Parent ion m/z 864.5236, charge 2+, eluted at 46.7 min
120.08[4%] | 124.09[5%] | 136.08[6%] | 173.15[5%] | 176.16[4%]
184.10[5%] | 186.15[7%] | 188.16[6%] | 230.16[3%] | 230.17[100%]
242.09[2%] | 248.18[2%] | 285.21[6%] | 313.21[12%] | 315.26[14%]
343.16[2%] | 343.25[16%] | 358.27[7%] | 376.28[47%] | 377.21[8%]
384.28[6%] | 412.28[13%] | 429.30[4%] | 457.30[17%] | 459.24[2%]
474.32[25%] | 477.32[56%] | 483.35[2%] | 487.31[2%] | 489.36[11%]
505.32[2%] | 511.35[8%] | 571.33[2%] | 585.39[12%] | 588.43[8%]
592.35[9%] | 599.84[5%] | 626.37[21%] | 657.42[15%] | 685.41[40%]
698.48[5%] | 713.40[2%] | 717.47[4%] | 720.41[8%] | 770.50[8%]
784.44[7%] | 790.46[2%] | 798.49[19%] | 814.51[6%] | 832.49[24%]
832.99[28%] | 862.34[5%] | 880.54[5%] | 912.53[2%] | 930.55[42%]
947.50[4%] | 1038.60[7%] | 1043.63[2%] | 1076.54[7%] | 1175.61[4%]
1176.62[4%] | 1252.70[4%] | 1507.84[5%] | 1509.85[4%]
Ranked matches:
1) [TMT6plex]-LNK[Succinyl]IPIQDTK[TMT6plex] (90%)
Modified residues: a TMT 6/10/11-plex tag on the N-terminus, succinylation on K3 and a TMT 6/10/11-plex tag on K10; Formula: C72[13C]8H136N16[15N]2O23; Calculated monoisotopic mass: 1727.0235 Da; Cleavages seen: 8 of 9; Protein match: Titin (Ttn, A2ASS6); Protein's organism: Mus musculus
Annotation: 230.17: tag ion, 315.26: a1, 343.16: internal NK[Succinyl], 343.25: b1, 358.27: y1-H2O, 376.28: y1, 429.30: a2, 457.30: b2, 477.32: y2, 592.35: y3, 657.42: a3, 685.41: b3, 720.41: y4, 770.50: a4, 798.49: b4, 912.53: y6-H2O, 930.55: y6, 1043.63: y7

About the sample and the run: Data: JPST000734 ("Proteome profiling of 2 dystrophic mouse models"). This one is from Mus musculus. The sample: strain: C57BL/6 background; material: tibialis anterior muscle; health: mixed: healthy and Duchenne muscular dystrophy models; time: 80 weeks of age; multiplexed genotypes: wild type, mdx, mdx52 (3 mice each); fraction: IEF fraction 44. Proteins were proteolysed with trypsin. Data were collected with HCD fragmentation on Q Exactive.